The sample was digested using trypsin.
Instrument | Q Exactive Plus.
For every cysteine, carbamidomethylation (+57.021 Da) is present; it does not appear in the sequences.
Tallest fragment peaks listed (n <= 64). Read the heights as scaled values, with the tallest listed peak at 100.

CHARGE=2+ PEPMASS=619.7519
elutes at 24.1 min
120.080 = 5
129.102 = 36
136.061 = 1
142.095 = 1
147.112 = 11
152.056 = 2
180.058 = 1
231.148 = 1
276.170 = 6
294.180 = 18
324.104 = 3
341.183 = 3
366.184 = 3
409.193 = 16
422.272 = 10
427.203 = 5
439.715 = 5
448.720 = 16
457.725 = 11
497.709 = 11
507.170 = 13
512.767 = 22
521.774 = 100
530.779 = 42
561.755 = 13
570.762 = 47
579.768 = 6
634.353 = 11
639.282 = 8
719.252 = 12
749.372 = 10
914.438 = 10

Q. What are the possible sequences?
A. RS[Phospho]NS[Phospho]PDKFK
Match probability: 99%

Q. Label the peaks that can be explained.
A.
120.080	imm F
129.102	y1-H2O
147.112	y1
276.170	y2-H2O
294.180	y2
324.104	b2
341.183	int. PDK
422.272	y3
497.709	b8-H3PO4²⁺
507.170	b4-H3PO4
570.762	parent-H3PO4²⁺
634.353	y5
719.252	b6-H3PO4

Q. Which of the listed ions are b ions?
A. b2.

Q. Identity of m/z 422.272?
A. At m/z 422.272: y3, corresponding to the last 3 residues (KFK), charge 1+.